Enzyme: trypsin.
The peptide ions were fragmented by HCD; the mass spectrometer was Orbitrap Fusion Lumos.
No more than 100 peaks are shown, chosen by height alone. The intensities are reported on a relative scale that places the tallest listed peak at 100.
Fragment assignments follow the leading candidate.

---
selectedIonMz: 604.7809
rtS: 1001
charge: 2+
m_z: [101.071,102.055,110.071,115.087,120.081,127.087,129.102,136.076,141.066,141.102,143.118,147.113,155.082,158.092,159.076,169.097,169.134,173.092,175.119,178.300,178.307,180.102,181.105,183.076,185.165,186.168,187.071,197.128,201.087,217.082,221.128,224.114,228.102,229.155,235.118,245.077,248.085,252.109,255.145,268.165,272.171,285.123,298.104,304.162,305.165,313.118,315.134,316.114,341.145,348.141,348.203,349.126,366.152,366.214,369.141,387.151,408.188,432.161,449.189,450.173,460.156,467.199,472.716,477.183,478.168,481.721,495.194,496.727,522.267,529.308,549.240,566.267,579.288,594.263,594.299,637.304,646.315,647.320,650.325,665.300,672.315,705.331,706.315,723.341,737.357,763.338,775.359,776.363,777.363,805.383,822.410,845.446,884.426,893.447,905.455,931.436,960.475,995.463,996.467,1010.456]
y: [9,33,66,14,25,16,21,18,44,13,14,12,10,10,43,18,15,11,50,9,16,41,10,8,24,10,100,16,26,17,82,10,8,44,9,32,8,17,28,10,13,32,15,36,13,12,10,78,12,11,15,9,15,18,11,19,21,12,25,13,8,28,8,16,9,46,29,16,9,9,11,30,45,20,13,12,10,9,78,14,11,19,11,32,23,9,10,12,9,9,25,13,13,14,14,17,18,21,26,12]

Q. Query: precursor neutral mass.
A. 1207.547 Da, from (m/z − 1.00728) × 2.

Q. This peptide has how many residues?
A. Residue count: 11.

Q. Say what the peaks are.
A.
229.155 y2+ +PL
366.214 y3+ +H
594.299 y5+ +NN
723.341 y6+ +E
822.410 y7+ +V
893.447 y8+ +A
187.071 b2+ +AD
316.114 b3+ +E
387.151 b4+ +A
348.203 y3-H2O+
705.331 y6-H2O+
706.315 y6-NH3+
805.383 y7-NH3+
298.104 b3-H2O+
369.141 b4-H2O+
159.076 a2+
366.152 internal NNH
495.194 internal ENNH
102.055 imm(E)
110.071 imm(H)

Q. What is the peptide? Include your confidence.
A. ADEAVENNHPL (99%)

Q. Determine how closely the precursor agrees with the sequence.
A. The deviation from the calculated m/z of 604.7807 is +0.3 ppm.

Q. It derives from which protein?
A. Hemocyanin subunit 3 (A0A0U1ZX76), residues 561 to 571; it is shared, with other genes numbering 1.